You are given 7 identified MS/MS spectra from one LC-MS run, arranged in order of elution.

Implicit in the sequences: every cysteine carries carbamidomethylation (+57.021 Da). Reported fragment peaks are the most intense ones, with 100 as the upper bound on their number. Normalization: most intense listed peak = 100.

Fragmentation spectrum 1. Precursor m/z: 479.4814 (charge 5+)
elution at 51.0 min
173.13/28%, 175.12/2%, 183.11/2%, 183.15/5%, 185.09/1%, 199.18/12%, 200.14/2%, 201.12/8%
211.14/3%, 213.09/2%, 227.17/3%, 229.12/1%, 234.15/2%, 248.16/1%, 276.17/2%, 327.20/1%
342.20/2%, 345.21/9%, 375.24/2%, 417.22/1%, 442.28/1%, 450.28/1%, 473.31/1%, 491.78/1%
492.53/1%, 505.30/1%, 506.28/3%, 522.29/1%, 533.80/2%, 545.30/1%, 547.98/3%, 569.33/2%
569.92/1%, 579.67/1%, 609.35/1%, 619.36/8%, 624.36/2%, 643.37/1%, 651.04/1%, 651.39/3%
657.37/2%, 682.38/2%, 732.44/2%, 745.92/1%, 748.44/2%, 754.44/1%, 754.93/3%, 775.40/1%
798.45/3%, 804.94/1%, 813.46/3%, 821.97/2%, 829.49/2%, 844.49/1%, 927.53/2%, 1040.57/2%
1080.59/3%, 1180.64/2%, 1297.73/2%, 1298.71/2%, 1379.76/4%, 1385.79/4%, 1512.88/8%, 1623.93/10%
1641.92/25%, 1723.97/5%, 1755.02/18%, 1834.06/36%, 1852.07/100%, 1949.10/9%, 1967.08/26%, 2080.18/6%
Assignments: 248.16: y2 +TK | 345.21: y3 +P | 473.31: y4 +K | 450.28: y8++ | 657.37: y11++ +REE | 1512.88: y13 +KA | 1641.92: y14 +E | 547.98: y14+++ | 1755.02: y15 +L | 1852.07: y16 +P | 1967.08: y17 +D | 2080.18: y18 +L | 201.12: b2 +SI | 505.30: b9++ | 327.20: y3-H2O | 748.44: y13-NH3++ | 1623.93: y14-H2O | 1834.06: y16-H2O | 1949.10: y17-H2O | 183.11: b2-H2O | 173.13: a2 | 183.15: int. PL-CO | 185.09: int. DP-CO | 199.18: int. IL-CO | 200.14: int. KA | 211.14: int. PL | 213.09: int. DP | 227.17: int. IL | 229.12: int. LD | 342.20: int. LLD
Call: SILLDPLEKAREELANKKPTK
P(correct): 0.99
Further peaks fit a co-eluting peptide: YKPDVPILMVTR/3 at m/z 477.94, with 175.12: y1 | 375.24: y3 | 506.28: y4 | 619.36: y5 | 732.44: y6

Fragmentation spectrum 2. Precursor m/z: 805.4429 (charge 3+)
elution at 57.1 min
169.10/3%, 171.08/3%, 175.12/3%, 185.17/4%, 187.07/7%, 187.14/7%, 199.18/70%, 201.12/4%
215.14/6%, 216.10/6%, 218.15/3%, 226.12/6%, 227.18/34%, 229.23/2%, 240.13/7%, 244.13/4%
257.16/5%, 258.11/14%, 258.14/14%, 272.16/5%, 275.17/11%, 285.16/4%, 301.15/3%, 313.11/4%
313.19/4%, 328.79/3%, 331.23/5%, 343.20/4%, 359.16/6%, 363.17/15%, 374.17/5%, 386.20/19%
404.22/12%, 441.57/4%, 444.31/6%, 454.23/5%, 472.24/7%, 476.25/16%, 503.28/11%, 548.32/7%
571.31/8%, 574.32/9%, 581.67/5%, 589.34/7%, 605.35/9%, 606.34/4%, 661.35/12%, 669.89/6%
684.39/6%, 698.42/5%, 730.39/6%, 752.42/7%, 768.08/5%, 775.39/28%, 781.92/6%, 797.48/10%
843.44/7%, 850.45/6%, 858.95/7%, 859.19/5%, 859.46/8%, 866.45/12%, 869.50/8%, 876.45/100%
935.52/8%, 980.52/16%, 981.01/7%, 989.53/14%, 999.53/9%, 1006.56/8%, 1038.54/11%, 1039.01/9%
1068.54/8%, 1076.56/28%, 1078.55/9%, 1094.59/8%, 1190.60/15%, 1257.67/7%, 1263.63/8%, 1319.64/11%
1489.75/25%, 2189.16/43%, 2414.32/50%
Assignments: 275.17: y2 +QK | 404.22: y3 +E | 503.28: y4 +V | 574.32: y5 +A | 661.35: y6 +S | 775.39: y7 +N | 876.45: y8 +T | 989.53: y9 +I | 1076.56: y10 +S | 1190.60: y11 +N | 1319.64: y12 +E | 1489.75: y14 +GI | 858.95: y16++ +VK | 980.52: y18++ +KD | 1094.59: y20++ +LD | 227.18: b2 +LI | 698.42: b6 | 797.48: b7 +V | 669.89: b12++ | 257.16: y2-H2O | 258.14: y2-NH3 | 386.20: y3-H2O | 850.45: y16-NH3++ | 199.18: a2 | 2414.32: precursor | 187.14: int. IT-CO | 201.12: int. SI | 215.14: int. IT | 216.10: int. TN | 244.13: int. DK | 258.11: int. EQ | 343.20: int. KDV | 359.16: int. DKD | 374.17: int. TNSA | 472.24: int. LDKD
Call: LILDKDVKGIENSITNSAVEQK
P(correct): 0.99

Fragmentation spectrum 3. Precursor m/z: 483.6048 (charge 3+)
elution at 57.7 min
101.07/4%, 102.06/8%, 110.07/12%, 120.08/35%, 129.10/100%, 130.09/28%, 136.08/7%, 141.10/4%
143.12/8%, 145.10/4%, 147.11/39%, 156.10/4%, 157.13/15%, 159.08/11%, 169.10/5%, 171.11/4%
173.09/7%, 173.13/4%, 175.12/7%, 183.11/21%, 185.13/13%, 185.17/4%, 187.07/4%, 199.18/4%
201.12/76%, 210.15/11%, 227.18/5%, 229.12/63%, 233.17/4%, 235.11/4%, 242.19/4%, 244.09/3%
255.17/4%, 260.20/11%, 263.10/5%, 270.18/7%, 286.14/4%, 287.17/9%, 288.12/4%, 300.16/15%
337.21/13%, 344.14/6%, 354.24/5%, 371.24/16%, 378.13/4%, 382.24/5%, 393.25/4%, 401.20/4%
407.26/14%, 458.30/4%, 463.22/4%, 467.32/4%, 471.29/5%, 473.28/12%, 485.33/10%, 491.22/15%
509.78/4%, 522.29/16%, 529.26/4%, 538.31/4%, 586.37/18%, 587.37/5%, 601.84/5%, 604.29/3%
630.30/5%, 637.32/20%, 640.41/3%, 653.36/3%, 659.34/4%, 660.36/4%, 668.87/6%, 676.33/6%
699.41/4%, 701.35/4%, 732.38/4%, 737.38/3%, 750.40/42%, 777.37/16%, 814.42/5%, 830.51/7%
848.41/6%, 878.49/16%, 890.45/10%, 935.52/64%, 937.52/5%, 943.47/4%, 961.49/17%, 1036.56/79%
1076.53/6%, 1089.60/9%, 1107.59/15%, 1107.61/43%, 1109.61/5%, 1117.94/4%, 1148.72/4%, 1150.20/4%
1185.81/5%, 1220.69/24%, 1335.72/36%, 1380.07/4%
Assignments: 147.11: y1 +K | 260.20: y2 +I | 407.26: y3 +F | 522.29: y4 +D | 637.32: y5 +D | 750.40: y6 +I | 878.49: y7 +K | 935.52: y8 +G | 1036.56: y9 +T | 1107.61: y10 +A | 1220.69: y11 +L | 1335.72: y12 +D | 229.12: b2 +ID | 699.41: b7 | 129.10: y1-H2O | 130.09: y1-NH3 | 242.19: y2-H2O | 509.78: y9-H2O++ | 1089.60: y10-H2O | 601.84: y11-H2O++ | 201.12: a2 | 145.10: int. AT-CO | 157.13: int. LA-CO | 159.08: int. TG | 173.09: int. AT | 185.13: int. LA | 235.11: int. DF-CO | 263.10: int. DF | 287.17: int. TGK | 300.16: int. DLA | 344.14: int. IDD | 378.13: int. DDF | 401.20: int. DLAT | 491.22: int. IDDF | 120.08: immonium F
Call: IDLATGKIDDFIK
P(correct): 0.99

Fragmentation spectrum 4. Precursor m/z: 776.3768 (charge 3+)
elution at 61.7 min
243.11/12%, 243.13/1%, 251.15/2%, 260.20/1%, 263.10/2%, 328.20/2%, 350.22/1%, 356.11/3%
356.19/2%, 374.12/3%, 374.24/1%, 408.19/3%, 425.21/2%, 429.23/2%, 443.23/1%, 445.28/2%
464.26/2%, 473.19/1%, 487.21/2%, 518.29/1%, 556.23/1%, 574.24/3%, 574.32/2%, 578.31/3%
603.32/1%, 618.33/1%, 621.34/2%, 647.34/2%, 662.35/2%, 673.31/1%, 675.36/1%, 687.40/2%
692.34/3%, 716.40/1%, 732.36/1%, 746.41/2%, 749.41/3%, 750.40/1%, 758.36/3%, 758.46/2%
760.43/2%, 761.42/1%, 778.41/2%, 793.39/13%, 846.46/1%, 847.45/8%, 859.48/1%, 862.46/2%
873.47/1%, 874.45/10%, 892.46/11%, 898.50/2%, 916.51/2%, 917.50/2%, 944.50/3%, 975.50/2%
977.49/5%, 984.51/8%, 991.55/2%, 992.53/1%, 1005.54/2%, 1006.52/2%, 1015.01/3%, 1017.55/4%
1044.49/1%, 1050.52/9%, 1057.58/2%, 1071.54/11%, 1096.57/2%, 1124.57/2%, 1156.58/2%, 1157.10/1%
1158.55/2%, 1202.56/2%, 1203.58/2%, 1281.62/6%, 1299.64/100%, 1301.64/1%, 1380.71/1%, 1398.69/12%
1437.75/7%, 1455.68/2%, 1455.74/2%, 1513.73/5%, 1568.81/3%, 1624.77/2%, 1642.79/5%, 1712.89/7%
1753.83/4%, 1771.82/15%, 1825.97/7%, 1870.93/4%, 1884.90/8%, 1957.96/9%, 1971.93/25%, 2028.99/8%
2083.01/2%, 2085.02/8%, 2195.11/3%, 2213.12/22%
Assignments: 518.29: y4 | 647.34: y5 +E | 760.43: y6 +L | 847.45: y7 +S | 984.51: y8 +H | 1071.54: y9 +S | 1202.56: y10 +M | 1299.64: y11 +P | 1398.69: y12 +V | 1513.73: y13 +D | 1642.79: y14 +E | 1771.82: y15 +E | 1884.90: y16 +I | 1971.93: y17 +S | 2085.02: y18 +I | 243.11: b3 +GGQ | 356.19: b4 +I | 443.23: b5 +S | 1281.62: y11-H2O | 1380.71: y12-H2O | 1624.77: y14-H2O | 1753.83: y15-H2O | 425.21: b5-H2O | 328.20: a4 | 243.13: int. IE | 356.11: int. EED-H2O | 374.12: int. EED | 473.19: int. EEDV | 487.21: int. IEED
Call: GGQISIEEDVPMSHSLEETLR
P(correct): 0.99
Further peaks fit a co-eluting peptide: HLVNNNTVIAASGNFDHDKLADAIEANLK/4 at m/z 776.90, with 251.15: b2 | 260.20: y2 | 350.22: b3 | 374.24: y3 | 445.28: y4 | 464.26: b4 | 574.32: y5 | 578.31: b5 | 687.40: y6 | 692.34: b6 | 793.39: b7 | 873.47: y8 | 892.46: b8 | 1057.58: y10 | 1870.93: y17 | 1957.96: y18 | 2028.99: y19 | 2213.12: y21

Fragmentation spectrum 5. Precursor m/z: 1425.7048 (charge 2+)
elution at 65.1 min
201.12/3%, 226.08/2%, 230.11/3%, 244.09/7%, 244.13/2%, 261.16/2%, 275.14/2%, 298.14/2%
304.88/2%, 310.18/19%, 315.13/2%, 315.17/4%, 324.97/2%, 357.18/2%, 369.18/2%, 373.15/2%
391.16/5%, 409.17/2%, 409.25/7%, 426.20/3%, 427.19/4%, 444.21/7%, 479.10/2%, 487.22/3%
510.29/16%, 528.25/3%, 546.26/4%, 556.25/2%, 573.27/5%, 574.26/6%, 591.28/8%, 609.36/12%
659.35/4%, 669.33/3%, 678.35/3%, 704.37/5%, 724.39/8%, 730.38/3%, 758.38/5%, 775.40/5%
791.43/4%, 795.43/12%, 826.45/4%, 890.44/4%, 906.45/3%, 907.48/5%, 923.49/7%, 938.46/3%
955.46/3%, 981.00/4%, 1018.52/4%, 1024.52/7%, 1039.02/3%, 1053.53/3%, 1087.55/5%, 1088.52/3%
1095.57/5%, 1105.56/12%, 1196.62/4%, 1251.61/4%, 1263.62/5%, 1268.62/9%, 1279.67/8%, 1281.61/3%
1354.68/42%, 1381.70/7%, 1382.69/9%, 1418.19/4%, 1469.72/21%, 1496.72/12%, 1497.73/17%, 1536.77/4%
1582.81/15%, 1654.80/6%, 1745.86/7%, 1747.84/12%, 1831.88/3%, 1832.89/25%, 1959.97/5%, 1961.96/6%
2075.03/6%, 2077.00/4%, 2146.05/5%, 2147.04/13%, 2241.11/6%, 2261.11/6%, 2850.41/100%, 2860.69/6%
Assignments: 310.18: y2 +YK | 409.25: y3 +V | 510.29: y4 +T | 609.36: y5 +V | 724.39: y6 +D | 795.43: y7 +A | 923.49: y8 +Q | 1024.52: y9 +T | 1095.57: y10 +A | 1196.62: y11 +T | 1354.68: y13 +GT | 1469.72: y14 +D | 1582.81: y15 +I | 1745.86: y16 +Y | 1832.89: y17 +S | 981.00: y18++ +K | 2147.04: y20 +AD | 201.12: b2 +SL | 315.17: b3 +N | 444.21: b4 +E | 591.28: b5 +F | 704.37: b6 +L | 775.40: b7 +A | 890.44: b8 +D | 1018.52: b9 +K | 1105.56: b10 +S | 1268.62: b11 +Y | 1381.70: b12 +I | 1496.72: b13 +D | 1654.80: b15 +GT | 906.45: y8-NH3 | 1279.67: y12-H2O | 669.33: y13-NH3++ | 298.14: b3-NH3 | 426.20: b4-H2O | 427.19: b4-NH3 | 573.27: b5-H2O | 574.26: b5-NH3 | 758.38: b7-NH3 | 1087.55: b10-H2O | 1088.52: b10-NH3 | 955.46: b18-H2O++ | 2850.41: precursor | 226.08: int. NE-H2O | 230.11: int. TQ | 244.09: int. NE | 244.13: int. DK | 261.16: int. FL | 315.13: int. QAD | 357.18: int. LNE | 373.15: int. NEF-H2O | 391.16: int. NEF
Call: SLNEFLADKSYIDGTTATQADVTVYK
P(correct): 0.99

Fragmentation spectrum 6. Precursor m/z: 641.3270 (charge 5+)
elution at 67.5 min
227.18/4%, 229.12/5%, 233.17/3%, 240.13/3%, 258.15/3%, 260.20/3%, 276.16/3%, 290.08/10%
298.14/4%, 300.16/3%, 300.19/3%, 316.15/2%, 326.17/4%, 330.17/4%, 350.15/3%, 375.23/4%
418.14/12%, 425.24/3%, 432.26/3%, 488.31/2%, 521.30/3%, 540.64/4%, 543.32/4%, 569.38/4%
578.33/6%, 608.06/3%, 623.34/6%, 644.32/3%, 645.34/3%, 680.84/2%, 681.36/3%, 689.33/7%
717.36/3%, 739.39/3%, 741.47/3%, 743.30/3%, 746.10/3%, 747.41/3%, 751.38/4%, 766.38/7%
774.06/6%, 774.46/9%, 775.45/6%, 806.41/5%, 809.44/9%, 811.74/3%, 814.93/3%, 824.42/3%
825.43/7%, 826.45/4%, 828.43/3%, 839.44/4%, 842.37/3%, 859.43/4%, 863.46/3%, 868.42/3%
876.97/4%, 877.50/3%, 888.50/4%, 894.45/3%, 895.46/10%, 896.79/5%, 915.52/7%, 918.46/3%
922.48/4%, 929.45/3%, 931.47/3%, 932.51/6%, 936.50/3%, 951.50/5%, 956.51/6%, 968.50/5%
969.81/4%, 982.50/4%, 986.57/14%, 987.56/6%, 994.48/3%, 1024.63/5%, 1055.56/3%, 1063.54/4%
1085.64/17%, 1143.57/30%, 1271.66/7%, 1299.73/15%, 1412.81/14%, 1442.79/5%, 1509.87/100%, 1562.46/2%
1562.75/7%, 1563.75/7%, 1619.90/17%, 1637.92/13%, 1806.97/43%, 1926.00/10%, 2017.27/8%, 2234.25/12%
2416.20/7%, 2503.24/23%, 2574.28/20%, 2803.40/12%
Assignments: 276.16: y2 +EK | 375.23: y3 +V | 488.31: y4 +I | 1143.57: y9 | 1271.66: y10 +K | 825.43: y13++ +HLQ | 931.47: y15++ +PD | 2503.24: y21 | 2574.28: y22 +A | 300.19: b3 +SLV | 956.51: b10 | 258.15: y2-H2O | 922.48: y15-H2O++
Call: SLVTDLAAANHFTPDHLQKPENWEIVEK
P(correct): 0.90

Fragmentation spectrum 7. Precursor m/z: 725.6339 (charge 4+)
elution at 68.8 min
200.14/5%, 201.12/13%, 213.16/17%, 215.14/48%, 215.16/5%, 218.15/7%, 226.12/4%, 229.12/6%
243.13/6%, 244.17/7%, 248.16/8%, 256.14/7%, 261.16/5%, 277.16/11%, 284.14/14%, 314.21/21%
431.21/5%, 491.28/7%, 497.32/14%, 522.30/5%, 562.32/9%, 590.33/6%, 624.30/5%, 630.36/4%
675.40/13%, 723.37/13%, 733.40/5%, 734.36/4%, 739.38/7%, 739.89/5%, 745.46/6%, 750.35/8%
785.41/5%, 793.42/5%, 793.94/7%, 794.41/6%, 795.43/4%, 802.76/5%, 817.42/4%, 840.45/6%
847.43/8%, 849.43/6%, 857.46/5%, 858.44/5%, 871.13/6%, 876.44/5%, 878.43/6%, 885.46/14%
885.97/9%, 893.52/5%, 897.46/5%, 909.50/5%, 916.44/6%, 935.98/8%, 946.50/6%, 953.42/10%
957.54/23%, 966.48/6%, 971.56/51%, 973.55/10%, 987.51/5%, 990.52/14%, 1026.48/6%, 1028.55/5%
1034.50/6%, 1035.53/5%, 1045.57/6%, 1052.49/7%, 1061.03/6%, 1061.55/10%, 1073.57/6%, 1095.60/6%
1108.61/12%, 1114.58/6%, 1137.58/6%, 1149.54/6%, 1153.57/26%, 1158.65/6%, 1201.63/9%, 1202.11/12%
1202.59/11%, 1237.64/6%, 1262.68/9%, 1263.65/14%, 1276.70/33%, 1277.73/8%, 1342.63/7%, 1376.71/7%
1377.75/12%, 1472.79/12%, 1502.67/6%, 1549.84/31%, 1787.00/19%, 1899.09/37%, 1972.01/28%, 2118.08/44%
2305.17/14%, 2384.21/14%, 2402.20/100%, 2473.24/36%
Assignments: 248.16: y2 +TK | 491.28: y5 +SGV | 562.32: y6 +A | 675.40: y7 +L | 1263.65: y12 | 1376.71: y13 +L | 885.46: y16++ +HQQ | 935.98: y17++ +T | 1972.01: y18 +T | 2305.17: y20 +WF | 2402.20: y21 +P | 1201.63: y21++ | 2473.24: y22 +A | 215.14: b2 +TL | 314.21: b3 +V | 876.44: y16-H2O++ | 2384.21: y21-H2O | 1377.75: b12-H2O | 431.21: int. PWF
Call: TLVIAPWFTTHQQLSDEEKLASGVTK
P(correct): 0.99

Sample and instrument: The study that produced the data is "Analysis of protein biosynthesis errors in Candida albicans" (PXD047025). The sample analysed here came from Candida albicans. The sample: strain: T0; genotype: wild type; material: cells; medium: YPD; time: exponential phase (OD 1.0-1.5). Digestion enzyme: trypsin. These spectra were measured on Q Exactive.